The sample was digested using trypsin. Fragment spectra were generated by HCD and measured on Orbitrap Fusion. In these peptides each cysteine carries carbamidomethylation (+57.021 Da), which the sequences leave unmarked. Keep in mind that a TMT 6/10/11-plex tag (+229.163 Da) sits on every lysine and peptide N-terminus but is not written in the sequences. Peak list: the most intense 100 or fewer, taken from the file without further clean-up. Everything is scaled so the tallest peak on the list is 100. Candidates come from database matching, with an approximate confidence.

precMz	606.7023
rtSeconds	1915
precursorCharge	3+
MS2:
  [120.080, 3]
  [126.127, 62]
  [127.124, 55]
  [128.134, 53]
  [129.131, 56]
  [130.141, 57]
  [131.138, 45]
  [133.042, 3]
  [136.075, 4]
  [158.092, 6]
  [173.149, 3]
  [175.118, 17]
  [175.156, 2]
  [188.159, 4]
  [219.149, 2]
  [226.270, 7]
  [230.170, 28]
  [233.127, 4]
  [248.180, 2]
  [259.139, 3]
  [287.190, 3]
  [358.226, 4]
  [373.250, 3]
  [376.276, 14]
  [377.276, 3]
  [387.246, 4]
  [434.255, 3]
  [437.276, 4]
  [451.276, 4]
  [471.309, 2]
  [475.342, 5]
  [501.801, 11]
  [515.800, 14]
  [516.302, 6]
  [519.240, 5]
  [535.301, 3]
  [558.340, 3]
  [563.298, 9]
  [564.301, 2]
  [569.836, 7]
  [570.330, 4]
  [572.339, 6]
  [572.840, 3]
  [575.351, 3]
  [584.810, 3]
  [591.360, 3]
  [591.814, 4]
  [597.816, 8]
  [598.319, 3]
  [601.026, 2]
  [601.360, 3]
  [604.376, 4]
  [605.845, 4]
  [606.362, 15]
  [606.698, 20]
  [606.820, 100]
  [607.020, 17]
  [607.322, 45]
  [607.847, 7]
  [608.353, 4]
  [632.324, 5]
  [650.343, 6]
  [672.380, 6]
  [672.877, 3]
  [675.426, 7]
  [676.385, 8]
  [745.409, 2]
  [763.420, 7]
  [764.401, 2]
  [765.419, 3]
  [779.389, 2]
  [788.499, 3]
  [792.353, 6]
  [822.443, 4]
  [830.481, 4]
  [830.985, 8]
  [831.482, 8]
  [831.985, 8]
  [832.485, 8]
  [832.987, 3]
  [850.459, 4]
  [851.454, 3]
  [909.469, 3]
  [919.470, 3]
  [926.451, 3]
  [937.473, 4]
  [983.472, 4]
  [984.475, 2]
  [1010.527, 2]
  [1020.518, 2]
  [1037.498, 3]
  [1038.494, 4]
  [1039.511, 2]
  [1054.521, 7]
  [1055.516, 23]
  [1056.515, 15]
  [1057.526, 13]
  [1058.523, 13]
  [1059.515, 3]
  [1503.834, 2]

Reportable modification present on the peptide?
Nope.

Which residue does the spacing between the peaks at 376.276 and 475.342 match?
Gap 99.066: valine (V), residue mass 99.068.

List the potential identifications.
* KGEQELAEVK [almost certain]

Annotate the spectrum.
126.127: tag reporter
127.124: tag reporter
128.134: tag reporter
129.131: tag reporter
130.141: tag reporter
131.138: tag reporter
230.170: cleaved tag
376.276: y1
377.276: y1 isotope
387.246: b3^2+
451.276: b4^2+
475.342: y2
515.800: b5^2+
516.302: b5^2+ isotope
572.339: b6^2+
572.840: b6^2+ isotope
601.026: prec-17^3+
601.360: prec-17^3+ isotope
604.376: y3
606.698: prec^3+
672.380: b8^2+
672.877: b8^2+ isotope
675.426: y4
788.499: y5

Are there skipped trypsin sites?
1; cleavage was missed after K1.

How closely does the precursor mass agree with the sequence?
The error is -0.9 ppm relative to the theoretical m/z of 606.7028.

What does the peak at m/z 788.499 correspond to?
m/z 788.499 is identified as y5, representing the last 5 residues (LAEVK), charge 1+.

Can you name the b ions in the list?
b3, b4, b5, b6 and b8.